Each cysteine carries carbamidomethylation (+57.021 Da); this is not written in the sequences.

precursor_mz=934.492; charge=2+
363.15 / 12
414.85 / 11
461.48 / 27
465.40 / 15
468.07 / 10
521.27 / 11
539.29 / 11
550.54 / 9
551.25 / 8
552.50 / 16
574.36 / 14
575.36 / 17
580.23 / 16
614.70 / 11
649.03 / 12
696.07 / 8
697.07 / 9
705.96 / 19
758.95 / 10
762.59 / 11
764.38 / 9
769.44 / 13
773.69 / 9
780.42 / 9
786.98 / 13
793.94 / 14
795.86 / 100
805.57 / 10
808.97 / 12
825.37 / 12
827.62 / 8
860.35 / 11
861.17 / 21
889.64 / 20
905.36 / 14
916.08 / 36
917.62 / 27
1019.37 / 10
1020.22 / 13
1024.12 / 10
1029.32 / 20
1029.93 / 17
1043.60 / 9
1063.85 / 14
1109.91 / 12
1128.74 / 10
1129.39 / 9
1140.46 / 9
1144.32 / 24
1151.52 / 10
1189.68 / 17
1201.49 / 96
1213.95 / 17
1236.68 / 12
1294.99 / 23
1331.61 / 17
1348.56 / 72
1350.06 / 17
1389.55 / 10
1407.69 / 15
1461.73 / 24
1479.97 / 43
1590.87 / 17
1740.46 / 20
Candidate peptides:
1. FIQMFGDVVQEIGKEK [99%]
Mods: none | Theoretical neutral mass: 1866.9550 Da | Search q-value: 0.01 | Observed mass: 1866.969 Da | Order not shown by the fragments: I2-Q3, G6-E11, G13-K16
Ion assignments:
- y4, 461.48
- y5, 574.36
- y15(2+), 861.17
- y11, 1201.49
- y12-NH3, 1331.61
- y12, 1348.56
- b12, 1407.69
- y13-H2O, 1461.73
- y13, 1479.97
- y14-NH3, 1590.87

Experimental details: The study's record names Acetobacterium wieringae and Anaerotignum neopropionicum DSM 3847. The enzyme used for digestion was trypsin. The mass spectrometer used was LTQ Orbitrap, with CID as the fragmentation method. Fragment m/z values are accurate only to about 0.5.